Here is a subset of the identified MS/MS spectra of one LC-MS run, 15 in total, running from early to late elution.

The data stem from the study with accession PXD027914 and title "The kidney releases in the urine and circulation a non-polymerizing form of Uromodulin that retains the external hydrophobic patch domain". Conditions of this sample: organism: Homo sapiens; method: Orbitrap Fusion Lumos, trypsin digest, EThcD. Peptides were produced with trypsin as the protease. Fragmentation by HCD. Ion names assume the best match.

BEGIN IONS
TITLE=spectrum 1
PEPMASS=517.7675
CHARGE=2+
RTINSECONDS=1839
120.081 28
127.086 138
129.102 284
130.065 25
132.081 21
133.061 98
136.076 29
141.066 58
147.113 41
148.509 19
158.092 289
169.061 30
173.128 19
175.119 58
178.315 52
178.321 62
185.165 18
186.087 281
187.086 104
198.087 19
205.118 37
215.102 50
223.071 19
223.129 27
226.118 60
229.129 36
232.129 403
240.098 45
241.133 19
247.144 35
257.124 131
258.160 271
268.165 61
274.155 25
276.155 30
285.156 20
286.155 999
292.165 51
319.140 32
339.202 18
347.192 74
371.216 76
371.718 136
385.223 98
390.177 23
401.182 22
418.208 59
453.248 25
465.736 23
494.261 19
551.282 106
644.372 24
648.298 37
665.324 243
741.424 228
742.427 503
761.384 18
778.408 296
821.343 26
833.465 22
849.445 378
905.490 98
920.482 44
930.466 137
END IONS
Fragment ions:
- immonium F, 120.081
- y1-H2O+, 129.102
- y1+, 147.113
- a2+, 158.092
- b2-NH3+, 169.061
- b2+, 186.087
- a3+, 229.129
- b3-NH3+, 240.098
- b3+, 257.124
- y2+, 276.155
- internal-LNG, 285.156
- internal-NGF, 319.140
- y3+, 347.192
- internal-NGFA, 390.177
- y4+, 494.261
- y5+, 551.282
- y6-NH3+, 648.298
- y6+, 665.324
- y7-NH3+, 761.384
- y7+, 778.408
- y8+, 849.445
- y9+, 920.482
Best hit: NAALNGFAEK, probability 99%
Intensity explained: 37%
Observed mass: 1033.520 Da

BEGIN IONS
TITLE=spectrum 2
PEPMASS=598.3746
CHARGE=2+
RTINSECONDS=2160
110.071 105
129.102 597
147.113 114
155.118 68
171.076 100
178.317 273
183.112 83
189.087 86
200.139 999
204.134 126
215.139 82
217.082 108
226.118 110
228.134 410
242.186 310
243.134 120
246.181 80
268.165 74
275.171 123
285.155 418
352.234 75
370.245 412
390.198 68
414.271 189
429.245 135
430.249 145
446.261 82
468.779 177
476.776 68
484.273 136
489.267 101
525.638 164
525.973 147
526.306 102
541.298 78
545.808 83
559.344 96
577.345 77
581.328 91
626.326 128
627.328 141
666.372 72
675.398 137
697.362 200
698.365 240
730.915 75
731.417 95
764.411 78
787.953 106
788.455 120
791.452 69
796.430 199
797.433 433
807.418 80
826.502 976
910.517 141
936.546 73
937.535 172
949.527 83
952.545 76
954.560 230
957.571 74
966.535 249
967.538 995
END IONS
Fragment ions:
- y1-H2O+, 129.102
- y1+, 147.113
- b2+, 242.186
- y2+, 246.181
- internal-PAV, 268.165
- b3-H2O+, 352.234
- b3+, 370.245
- y4+, 446.261
- y9-H2O++, 468.779
- y5+, 559.344
- internal-PAVIAE, 581.328
- y8+, 826.502
- y9-H2O+, 936.546
- y9-NH3+, 937.535
- y9+, 954.560
Best hit: LKQPAVIAEVK, probability 99%
Intensity explained: 30%
Observed mass: 1194.735 Da
Likely also present: NIGIVAHVDAGK/2 at m/z 597.34, with y2+ 204.134, b2+ 228.134, y3+ 275.171, b3+ 285.155, y4+ 390.198, y5+ 489.267, y6+ 626.326, y7+ 697.362, y8+ 796.430, y10+ 966.535

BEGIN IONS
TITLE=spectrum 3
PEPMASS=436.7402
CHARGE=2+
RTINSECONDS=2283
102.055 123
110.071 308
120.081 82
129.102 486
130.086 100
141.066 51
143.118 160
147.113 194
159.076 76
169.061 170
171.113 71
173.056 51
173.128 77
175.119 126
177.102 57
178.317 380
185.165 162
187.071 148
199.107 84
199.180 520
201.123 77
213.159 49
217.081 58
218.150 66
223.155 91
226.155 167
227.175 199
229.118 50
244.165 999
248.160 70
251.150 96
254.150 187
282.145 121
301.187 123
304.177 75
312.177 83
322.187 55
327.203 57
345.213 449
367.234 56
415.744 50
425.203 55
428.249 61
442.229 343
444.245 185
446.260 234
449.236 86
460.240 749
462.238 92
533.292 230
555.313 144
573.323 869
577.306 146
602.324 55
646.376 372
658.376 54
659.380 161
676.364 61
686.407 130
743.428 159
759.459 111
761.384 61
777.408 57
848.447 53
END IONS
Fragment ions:
- a1+, 102.055
- y1-H2O+, 129.102
- y1-NH3+, 130.086
- internal-GL-CO, 143.118
- y1+, 147.113
- a2+, 159.076
- b2-H2O+, 169.061
- internal-GL, 171.113
- b2+, 187.071
- internal-TP, 199.107
- internal-LL-CO, 199.180
- internal-LD-CO, 201.123
- internal-DT, 217.081
- y2-H2O+, 226.155
- internal-LL, 227.175
- internal-LD, 229.118
- y2+, 244.165
- b3-H2O+, 282.145
- y3-H2O+, 327.203
- y3+, 345.213
- y4-H2O+, 442.229
- y4+, 460.240
- y5-H2O+, 555.313
- y5+, 573.323
- y6+, 686.407
- y7+, 743.428
Best hit: EGLLDTPK, probability 99%
Intensity explained: 61%
Observed mass: 871.466 Da

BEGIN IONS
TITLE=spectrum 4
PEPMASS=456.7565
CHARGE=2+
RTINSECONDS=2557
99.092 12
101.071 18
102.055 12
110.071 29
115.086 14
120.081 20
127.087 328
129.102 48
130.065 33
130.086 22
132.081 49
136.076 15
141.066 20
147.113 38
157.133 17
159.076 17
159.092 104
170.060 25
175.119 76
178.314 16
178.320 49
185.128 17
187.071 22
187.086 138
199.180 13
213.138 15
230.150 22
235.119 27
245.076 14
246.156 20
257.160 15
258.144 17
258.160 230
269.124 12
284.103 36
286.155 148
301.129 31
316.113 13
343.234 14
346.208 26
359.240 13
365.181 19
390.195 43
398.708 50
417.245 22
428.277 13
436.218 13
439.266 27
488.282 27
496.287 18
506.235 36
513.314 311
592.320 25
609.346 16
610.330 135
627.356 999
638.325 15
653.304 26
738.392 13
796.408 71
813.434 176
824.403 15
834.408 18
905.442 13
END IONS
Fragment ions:
- internal-LA-CO, 157.133
- immonium W, 159.092
- y1+, 175.119
- internal-LA, 185.128
- y2+, 246.156
- y5++, 257.160
- a2+, 258.160
- internal-NGP, 269.124
- b2+, 286.155
- internal-WN, 301.129
- y3+, 359.240
- y7-NH3++, 398.708
- y4-NH3+, 439.266
- y5-NH3+, 496.287
- y5+, 513.314
- y6-NH3+, 610.330
- y6+, 627.356
- b7+, 738.392
- y7-NH3+, 796.408
- y7+, 813.434
Best hit: VWNGPLAR, probability 99%
Intensity explained: 64%
Observed mass: 911.498 Da
Likely also present: ADEAYRKADEALAAAQK/4 at m/z 455.98, with y1+ 147.113, b2+ 187.071, b3+ 316.113, y3+ 346.208, y4+ 417.245, y5+ 488.282, b7+ 834.408, b8+ 905.442

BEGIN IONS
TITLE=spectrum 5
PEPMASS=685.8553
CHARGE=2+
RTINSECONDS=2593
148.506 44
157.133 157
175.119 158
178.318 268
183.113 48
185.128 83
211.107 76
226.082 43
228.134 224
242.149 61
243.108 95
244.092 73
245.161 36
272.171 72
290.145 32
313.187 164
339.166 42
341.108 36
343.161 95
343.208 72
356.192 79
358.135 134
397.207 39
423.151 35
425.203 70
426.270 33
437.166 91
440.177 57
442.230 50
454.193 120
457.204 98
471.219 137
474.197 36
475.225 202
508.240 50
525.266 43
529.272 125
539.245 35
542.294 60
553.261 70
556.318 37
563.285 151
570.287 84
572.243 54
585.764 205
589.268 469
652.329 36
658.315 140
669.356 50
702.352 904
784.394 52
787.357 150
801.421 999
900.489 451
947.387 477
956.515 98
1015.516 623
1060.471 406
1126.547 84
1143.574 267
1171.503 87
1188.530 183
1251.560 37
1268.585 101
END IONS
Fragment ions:
- y1+, 175.119
- b2-NH3+, 211.107
- b2+, 228.134
- internal-NQ, 243.108
- internal-QD, 244.092
- y2+, 290.145
- b3-NH3+, 339.166
- internal-QDV, 343.161
- b3+, 356.192
- internal-NQD, 358.135
- y8-NH3++, 442.230
- b4-NH3+, 454.193
- internal-NQDV, 457.204
- b4+, 471.219
- y4+, 475.225
- a5+, 542.294
- b5-NH3+, 553.261
- y10-H2O++, 563.285
- b5+, 570.287
- y5-NH3+, 572.243
- y5+, 589.268
- b6-NH3+, 652.329
- b6+, 669.356
- y6+, 702.352
- y7-NH3+, 784.394
- y7+, 801.421
- y8+, 900.489
- y9+, 1015.516
- y10-NH3+, 1126.547
- y10+, 1143.574
Best hit: LNQDVVLNGQDR, probability 99%
Intensity explained: 62%
Observed mass: 1369.696 Da
Likely also present: AIQLC[+57.0215]EEGEAPR/2 at m/z 686.83, with b2+ 185.128, y2+ 272.171, b3+ 313.187, y3+ 343.208, b4+ 426.270, y5+ 529.272, y6+ 658.315, y7+ 787.357, y8+ 947.387, y9+ 1060.471, y10+ 1188.530

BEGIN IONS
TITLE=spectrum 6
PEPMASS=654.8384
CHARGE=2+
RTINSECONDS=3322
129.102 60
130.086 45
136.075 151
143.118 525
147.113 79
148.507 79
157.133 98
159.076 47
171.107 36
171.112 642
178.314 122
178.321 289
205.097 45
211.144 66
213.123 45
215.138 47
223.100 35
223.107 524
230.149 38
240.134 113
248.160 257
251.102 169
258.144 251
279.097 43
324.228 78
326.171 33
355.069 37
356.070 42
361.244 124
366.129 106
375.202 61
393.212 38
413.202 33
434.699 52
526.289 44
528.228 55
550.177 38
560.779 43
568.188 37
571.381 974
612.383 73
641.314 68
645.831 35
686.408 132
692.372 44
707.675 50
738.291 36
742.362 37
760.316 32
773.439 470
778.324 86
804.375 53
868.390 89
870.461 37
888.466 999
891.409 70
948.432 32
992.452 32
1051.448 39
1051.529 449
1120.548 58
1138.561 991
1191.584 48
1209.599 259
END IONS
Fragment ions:
- y1-H2O+, 129.102
- y1-NH3+, 130.086
- immonium Y, 136.075
- a2+, 143.118
- y1+, 147.113
- internal-AS, 159.076
- b2+, 171.112
- internal-PL, 211.144
- internal-IT, 215.138
- internal-SY-CO, 223.107
- a3+, 230.149
- b3-H2O+, 240.134
- y2+, 248.160
- internal-SY, 251.102
- b3+, 258.144
- internal-YD, 279.097
- internal-PLI, 324.228
- internal-DPL, 326.171
- y3+, 361.244
- internal-SYD, 366.129
- internal-SDPL, 413.202
- y10-H2O++, 560.779
- y5+, 571.381
- precursor-H2O++, 645.831
- y6+, 686.408
- b7+, 738.291
- y7+, 773.439
- y8-H2O+, 870.461
- y8+, 888.466
- b9+, 948.432
- y9+, 1051.529
- y10-H2O+, 1120.548
- y10+, 1138.561
- y11-H2O+, 1191.584
- y11+, 1209.599
Best hit: VASYDSDPLITK, probability 99%
Intensity explained: 81%
Observed mass: 1307.662 Da

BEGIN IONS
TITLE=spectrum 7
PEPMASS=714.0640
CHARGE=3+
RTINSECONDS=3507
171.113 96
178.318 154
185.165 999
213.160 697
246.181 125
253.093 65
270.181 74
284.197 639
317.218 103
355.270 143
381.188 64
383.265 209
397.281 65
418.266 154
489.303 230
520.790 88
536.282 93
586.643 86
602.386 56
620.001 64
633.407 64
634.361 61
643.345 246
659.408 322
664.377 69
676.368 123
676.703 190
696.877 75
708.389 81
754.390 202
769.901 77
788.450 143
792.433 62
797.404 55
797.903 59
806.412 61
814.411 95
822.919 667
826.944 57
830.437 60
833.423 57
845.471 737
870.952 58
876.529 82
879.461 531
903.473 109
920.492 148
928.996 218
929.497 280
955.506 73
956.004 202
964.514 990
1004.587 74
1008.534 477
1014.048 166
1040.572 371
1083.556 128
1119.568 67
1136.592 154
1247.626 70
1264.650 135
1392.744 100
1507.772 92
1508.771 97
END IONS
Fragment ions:
- internal-VA, 171.113
- a2+, 185.165
- b2+, 213.160
- y2+, 246.181
- internal-HD, 253.093
- internal-VAV, 270.181
- b3+, 284.197
- y3+, 317.218
- a4+, 355.270
- internal-HDK, 381.188
- b4+, 383.265
- y4+, 418.266
- y5+, 489.303
- y6+, 602.386
- b6+, 633.407
- y18+++, 643.345
- y7+, 659.408
- y19+++, 676.368
- y19+++ 13C, 676.703
- y13++, 696.877
- precursor-NH3+++, 708.389
- y14++, 754.390
- b14++, 769.901
- y8+, 788.450
- y15-NH3++, 814.411
- y15++, 822.919
- y9+, 845.471
- y16-NH3++, 870.952
- b8+, 876.529
- y16++, 879.461
- b17-H2O++, 903.473
- y17++, 928.996
- y17++ 13C, 929.497
- y18-H2O++, 955.506
- y18-NH3++, 956.004
- y18++, 964.514
- b9+, 1004.587
- y10+, 1008.534
- y19++, 1014.048
- y11-NH3+, 1119.568
- y11+, 1136.592
- y12-NH3+, 1247.626
- y12+, 1264.650
- y13+, 1392.744
- y14+, 1507.772
- y14+ 13C, 1508.771
Best hit: IVAVLHDKQQYGEGIATAVK, probability 99%
Intensity explained: 86%
Observed mass: 2139.170 Da

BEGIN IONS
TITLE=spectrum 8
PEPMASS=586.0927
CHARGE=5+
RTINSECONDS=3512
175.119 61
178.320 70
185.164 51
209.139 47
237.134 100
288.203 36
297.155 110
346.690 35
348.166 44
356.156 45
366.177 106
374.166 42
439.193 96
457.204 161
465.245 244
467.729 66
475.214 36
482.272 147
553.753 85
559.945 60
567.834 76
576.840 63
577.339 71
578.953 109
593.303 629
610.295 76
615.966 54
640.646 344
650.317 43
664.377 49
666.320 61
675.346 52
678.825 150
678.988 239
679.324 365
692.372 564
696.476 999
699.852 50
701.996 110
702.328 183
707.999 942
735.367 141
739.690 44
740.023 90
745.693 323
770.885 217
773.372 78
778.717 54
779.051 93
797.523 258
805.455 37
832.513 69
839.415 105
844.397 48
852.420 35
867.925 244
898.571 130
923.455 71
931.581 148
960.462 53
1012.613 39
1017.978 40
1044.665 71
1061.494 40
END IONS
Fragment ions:
- y1+, 175.119
- a2+, 209.139
- b2+, 237.134
- b5++, 297.155
- b6++, 346.690
- b3-H2O+, 348.166
- b3+, 366.177
- b4+, 465.245
- y7++, 467.729
- y9++, 553.753
- y14+++, 559.945
- y15+++, 578.953
- b5+, 593.303
- y10++, 610.295
- y17+++, 640.646
- a6+, 664.377
- b6-NH3+, 675.346
- y11++, 678.825
- y18+++, 678.988
- y18+++ 13C, 679.324
- b6+, 692.372
- y19+++, 707.999
- y12++, 735.367
- y20+++, 745.693
- y13++, 770.885
- y21+++, 778.717
- y21+++ 13C, 779.051
- b7+, 805.455
- y14++, 839.415
- y15++, 867.925
- y17++, 960.462
- y18++, 1017.978
- y19++, 1061.494
Best hit: HVEVQVLSDGQGHAIHLGDRDC[+57.0215]SLQR, probability 99%
Intensity explained: 63%
Observed mass: 2925.427 Da
Likely also present: ASNTTPVLVLR/2 at m/z 585.85, with y2+ 288.203, b4+ 374.166, b5+ 475.214, y6+ 696.476, y7+ 797.523, y8+ 898.571, y9+ 1012.613

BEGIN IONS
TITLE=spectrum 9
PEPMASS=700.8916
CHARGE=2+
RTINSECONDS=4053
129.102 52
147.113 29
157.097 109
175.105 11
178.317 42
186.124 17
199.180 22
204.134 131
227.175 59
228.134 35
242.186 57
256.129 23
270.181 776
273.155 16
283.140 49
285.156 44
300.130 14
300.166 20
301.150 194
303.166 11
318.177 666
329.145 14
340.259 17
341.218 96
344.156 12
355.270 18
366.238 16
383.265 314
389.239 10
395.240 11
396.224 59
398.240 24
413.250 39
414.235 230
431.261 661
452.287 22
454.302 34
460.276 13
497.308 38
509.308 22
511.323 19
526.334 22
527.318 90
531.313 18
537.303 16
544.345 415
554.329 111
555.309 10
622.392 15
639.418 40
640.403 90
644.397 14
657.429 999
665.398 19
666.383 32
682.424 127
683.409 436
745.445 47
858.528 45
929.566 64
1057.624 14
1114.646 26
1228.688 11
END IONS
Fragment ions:
- y1-H2O+, 129.102
- y1+, 147.113
- b4+, 344.156
- y3+, 389.239
- y4+, 460.276
- y5+, 531.313
- y6+, 644.397
- y7+, 745.445
- y8+, 858.528
- y9+, 929.566
- y10+, 1057.624
- y11+, 1114.646
- y12+, 1228.688
Best hit: ATNGQALTLAAIEK, probability 90%
Intensity explained: 5%
Observed mass: 1399.769 Da

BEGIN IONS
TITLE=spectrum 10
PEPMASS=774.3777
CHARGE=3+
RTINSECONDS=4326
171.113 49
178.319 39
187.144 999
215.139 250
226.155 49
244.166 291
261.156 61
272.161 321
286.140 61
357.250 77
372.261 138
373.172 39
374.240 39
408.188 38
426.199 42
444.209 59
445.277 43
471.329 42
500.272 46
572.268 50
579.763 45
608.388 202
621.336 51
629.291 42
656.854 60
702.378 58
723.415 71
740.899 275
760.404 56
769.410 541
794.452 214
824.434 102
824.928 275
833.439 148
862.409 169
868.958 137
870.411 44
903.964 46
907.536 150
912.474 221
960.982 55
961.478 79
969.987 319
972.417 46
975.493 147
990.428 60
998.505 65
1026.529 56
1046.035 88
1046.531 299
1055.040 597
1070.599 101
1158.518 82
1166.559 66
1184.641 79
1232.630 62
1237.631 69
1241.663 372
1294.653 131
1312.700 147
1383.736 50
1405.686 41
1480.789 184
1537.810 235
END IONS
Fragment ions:
- y2+, 261.156
- y3+, 374.240
- y4+, 445.277
- b12-H2O++, 579.763
- b13-H2O++, 629.291
- y6+, 702.378
- y7+, 862.409
- b10-H2O+, 972.417
- y8+, 975.493
- b10+, 990.428
- y9+, 1046.531
- b12-H2O+, 1158.518
- y11+, 1232.630
Best hit: GGNGKPNYDSVSVALC[+57.0215]EQALNK, probability 90%
Intensity explained: 13%
Observed mass: 2320.111 Da
Likely also present: TIGLDSAQGPAAGNYIADHVKPK/3 at m/z 775.07, with b2+ 215.139, y2+ 244.166, b3+ 272.161, y3+ 372.261, y4+ 471.329, b5+ 500.272, y5+ 608.388, y6+ 723.415, y7+ 794.452, y8+ 907.536, y9+ 1070.599, y10+ 1184.641, y11+ 1241.663, y12+ 1312.700, y13+ 1383.736, y14+ 1480.789, y15+ 1537.810

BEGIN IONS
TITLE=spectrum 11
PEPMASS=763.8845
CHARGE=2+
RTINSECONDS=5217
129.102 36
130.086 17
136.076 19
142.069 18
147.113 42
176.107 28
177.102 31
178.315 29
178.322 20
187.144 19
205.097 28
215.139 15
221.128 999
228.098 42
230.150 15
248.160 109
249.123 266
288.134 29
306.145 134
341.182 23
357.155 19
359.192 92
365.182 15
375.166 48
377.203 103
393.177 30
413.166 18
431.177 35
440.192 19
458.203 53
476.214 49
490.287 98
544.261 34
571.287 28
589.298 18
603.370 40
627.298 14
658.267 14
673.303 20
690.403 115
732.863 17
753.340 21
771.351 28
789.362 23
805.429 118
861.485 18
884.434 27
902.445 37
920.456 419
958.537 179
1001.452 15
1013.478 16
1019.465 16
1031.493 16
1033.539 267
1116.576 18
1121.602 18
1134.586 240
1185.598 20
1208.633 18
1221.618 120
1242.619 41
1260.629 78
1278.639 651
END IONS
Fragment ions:
- y1-H2O+, 129.102
- y1-NH3+, 130.086
- y1+, 147.113
- internal-FG-CO, 177.102
- internal-TI-CO, 187.144
- internal-FG, 205.097
- internal-TI, 215.139
- a2+, 221.128
- y2-H2O+, 230.150
- y2+, 248.160
- b2+, 249.123
- b3-H2O+, 288.134
- b3+, 306.145
- y3-H2O+, 359.192
- a4+, 365.182
- b4-H2O+, 375.166
- y3+, 377.203
- b4+, 393.177
- internal-IDDS, 431.177
- b5-H2O+, 476.214
- y4+, 490.287
- b6-H2O+, 589.298
- y5+, 603.370
- y6+, 690.403
- y7+, 805.429
- y8-H2O+, 902.445
- y8+, 920.456
- b10-H2O+, 1019.465
- y9+, 1033.539
- y10-H2O+, 1116.576
- y10+, 1134.586
- y11+, 1221.618
- y12-H2O+, 1260.629
- y12+, 1278.639
Best hit: TFGSTIDDSLIETK, probability 99%
Intensity explained: 84%
Observed mass: 1525.754 Da

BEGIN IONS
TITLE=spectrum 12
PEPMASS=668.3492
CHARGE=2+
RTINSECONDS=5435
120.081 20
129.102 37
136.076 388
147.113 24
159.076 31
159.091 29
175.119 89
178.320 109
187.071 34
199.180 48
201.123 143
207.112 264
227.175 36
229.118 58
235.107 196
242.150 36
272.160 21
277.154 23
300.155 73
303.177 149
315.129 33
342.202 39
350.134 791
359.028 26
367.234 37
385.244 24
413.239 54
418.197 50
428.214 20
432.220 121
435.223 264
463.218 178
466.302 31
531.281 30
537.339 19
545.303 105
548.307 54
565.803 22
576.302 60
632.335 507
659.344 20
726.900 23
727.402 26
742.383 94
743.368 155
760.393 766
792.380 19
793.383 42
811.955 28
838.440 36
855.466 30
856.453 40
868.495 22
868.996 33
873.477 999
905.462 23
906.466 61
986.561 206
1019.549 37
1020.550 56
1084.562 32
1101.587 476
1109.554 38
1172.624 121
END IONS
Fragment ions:
- immonium Y, 136.076
- internal-AD-CO, 159.076
- y1+, 175.119
- internal-AD, 187.071
- internal-IL-CO, 199.180
- internal-SI, 201.123
- a2+, 207.112
- internal-IL, 227.175
- internal-DI, 229.118
- b2+, 235.107
- internal-LQ, 242.150
- internal-ADI, 300.155
- y2+, 303.177
- internal-DIL, 342.202
- b3+, 350.134
- internal-ADIL, 413.239
- y3+, 432.220
- a4+, 435.223
- b4+, 463.218
- y4+, 545.303
- a5+, 548.307
- b5+, 576.302
- y5+, 632.335
- precursor-H2O++, 659.344
- y6-H2O+, 742.383
- y6-NH3+, 743.368
- y6+, 760.393
- y7-H2O+, 855.466
- y7-NH3+, 856.453
- y7+, 873.477
- y8+, 986.561
- y9-NH3+, 1084.562
- y9+, 1101.587
- y10+, 1172.624
Best hit: YADILQSIEQR, probability 99%
Intensity explained: 87%
Observed mass: 1334.684 Da

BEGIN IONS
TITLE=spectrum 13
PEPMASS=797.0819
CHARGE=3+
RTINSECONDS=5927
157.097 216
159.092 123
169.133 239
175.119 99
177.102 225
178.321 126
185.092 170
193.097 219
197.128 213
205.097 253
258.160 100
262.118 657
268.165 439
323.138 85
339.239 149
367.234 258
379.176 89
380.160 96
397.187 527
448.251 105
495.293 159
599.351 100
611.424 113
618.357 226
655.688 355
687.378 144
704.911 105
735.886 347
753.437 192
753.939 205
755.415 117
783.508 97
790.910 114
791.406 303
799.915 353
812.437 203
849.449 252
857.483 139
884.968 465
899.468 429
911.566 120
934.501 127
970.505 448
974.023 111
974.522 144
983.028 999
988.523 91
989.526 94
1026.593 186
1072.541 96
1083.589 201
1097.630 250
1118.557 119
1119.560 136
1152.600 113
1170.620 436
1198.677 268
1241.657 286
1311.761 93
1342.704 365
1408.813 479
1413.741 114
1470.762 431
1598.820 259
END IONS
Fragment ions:
- internal-PV-CO, 169.133
- y1+, 175.119
- a2+, 177.102
- internal-PV, 197.128
- b2+, 205.097
- b3+, 262.118
- internal-PVA, 268.165
- internal-PVAV, 367.234
- y4+, 448.251
- internal-PVAVQ, 495.293
- y6+, 618.357
- y16++, 735.886
- y7+, 755.415
- y17-H2O++, 790.910
- b8+, 791.406
- y17++, 799.915
- y8+, 812.437
- y18++, 849.449
- y19++, 884.968
- y9+, 899.468
- y20++, 934.501
- y10+, 970.505
- y21-H2O++, 974.023
- y21-NH3++, 974.522
- y21++, 983.028
- y11+, 1083.589
- y12+, 1170.620
- y13+, 1241.657
- y14+, 1342.704
- y15+, 1413.741
- y16+, 1470.762
- y17+, 1598.820
Best hit: GFGYPVAVQGATASLASGHGLTATR, probability 99%
Intensity explained: 63%
Observed mass: 2388.224 Da

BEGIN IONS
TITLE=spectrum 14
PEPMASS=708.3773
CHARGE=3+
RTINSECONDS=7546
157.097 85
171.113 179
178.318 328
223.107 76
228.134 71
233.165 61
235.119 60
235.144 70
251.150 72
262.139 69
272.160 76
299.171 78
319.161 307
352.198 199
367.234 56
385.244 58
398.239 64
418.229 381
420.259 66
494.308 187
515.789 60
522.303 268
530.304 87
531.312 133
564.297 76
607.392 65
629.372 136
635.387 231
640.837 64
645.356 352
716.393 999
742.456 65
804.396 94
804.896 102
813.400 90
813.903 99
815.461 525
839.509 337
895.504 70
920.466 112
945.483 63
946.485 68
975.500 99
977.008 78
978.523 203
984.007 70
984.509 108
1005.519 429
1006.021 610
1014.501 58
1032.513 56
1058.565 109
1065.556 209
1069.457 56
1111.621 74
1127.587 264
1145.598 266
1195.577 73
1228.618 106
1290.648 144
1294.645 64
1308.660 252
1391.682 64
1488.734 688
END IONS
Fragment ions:
- internal-VG, 157.097
- b2+, 171.113
- internal-NI, 228.134
- internal-HP, 235.119
- internal-LH, 251.150
- y2+, 262.139
- internal-GIT, 272.160
- internal-ANI, 299.171
- y3+, 319.161
- internal-TLH, 352.198
- b4-H2O+, 367.234
- b4+, 385.244
- internal-VANI, 398.239
- y4+, 418.229
- y5+, 531.312
- b10-H2O++, 564.297
- a6+, 607.392
- b6+, 635.387
- y6+, 645.356
- y7+, 716.393
- y14-H2O++, 804.396
- y14-H2O++ 13C, 804.896
- y14++, 813.400
- y14++ 13C, 813.903
- y8+, 815.461
- b8+, 895.504
- y16++, 920.466
- y17++, 977.008
- y9+, 978.523
- y18++, 1005.519
- y18++ 13C, 1006.021
- b9+, 1058.565
- y10+, 1065.556
- b10-H2O+, 1127.587
- b10+, 1145.598
- y11+, 1228.618
- b11-H2O+, 1290.648
- b11+, 1308.660
- y12+, 1391.682
- y13+, 1488.734
Best hit: IGITLHPYYSYVANIVGDK, probability 99%
Intensity explained: 76%
Observed mass: 2122.110 Da

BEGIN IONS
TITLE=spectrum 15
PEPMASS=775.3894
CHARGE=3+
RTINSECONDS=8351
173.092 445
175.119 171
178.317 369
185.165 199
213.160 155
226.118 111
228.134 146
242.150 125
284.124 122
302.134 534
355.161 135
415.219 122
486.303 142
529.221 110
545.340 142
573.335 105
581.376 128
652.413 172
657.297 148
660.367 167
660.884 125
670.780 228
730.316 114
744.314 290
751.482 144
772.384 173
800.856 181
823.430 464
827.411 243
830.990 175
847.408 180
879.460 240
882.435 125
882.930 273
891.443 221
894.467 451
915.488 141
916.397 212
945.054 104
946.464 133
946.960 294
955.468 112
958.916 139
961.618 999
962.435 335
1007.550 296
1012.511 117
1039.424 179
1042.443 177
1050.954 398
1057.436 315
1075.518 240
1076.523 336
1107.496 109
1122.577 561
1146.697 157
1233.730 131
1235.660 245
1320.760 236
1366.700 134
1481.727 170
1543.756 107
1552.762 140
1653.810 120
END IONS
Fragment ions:
- b2+, 173.092
- y1+, 175.119
- internal-LQ, 242.150
- b3-H2O+, 284.124
- b3+, 302.134
- b4+, 415.219
- y4+, 545.340
- y5+, 660.367
- b7+, 772.384
- y6+, 823.430
- y14++, 827.411
- y15-H2O++, 882.435
- y15-NH3++, 882.930
- y15++, 891.443
- y7+, 894.467
- y16-H2O++, 946.464
- y16-NH3++, 946.960
- y16++, 955.468
- y8+, 1007.550
- b19++, 1075.518
- y18++, 1076.523
- y9+, 1122.577
- y10+, 1235.660
- y11+, 1366.700
- y12+, 1481.727
- y13+, 1552.762
- y14+, 1653.810
Best hit: TAELQQTADMLDLAYDELKR, probability 99%
Intensity explained: 47%
Observed mass: 2323.146 Da
Likely also present: GTEHRDEMTPEGFLSNNAGGILGGISSGQPIVAHLALK/5 at m/z 775.60, with y5+ 581.376, y6+ 652.413, y7+ 751.482, y9+ 961.618, b9+ 1057.436, y11+ 1146.697, y12+ 1233.730, y13+ 1320.760